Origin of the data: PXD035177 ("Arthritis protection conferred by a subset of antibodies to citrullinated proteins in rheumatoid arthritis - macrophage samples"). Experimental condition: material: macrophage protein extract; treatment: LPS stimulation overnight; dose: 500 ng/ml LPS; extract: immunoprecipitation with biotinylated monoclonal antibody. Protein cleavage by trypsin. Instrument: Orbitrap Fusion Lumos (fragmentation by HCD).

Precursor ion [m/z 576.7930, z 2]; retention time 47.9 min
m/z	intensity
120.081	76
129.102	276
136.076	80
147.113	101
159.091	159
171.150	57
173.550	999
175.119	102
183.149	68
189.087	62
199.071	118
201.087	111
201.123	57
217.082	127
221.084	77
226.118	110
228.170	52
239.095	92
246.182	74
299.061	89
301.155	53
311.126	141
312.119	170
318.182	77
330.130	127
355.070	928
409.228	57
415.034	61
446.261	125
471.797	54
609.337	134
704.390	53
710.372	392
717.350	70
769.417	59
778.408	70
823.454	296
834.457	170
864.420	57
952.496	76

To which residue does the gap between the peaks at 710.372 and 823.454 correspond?
Observed 113.082, residue mass 113.084, matched to leucine or isoleucine (L/I).

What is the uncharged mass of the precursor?
The calculation (m/z − 1.00728) × 2 returns 1151.571 Da.

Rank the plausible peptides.
#1 (ac)-ASEITYAEVK - very strong

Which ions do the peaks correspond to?
129.102  y1-H2O
136.076  Y immonium
147.113  y1
201.087  b2
228.170  y2-H2O
246.182  y2
312.119  b3-H2O
330.130  b3
446.261  y4
710.372  y6
823.454  y7
952.496  y8

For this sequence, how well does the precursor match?
Calculated m/z: 576.7928; error: +0.4 ppm.

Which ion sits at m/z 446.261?
m/z 446.261 represents y4, namely the last 4 residues (AEVK), charge 1+.

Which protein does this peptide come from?
C-type lectin domain family 4 member A (Clec4a, Q9QZ15), residues 2 to 11 (shared; other genes: 1).

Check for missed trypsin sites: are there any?
None.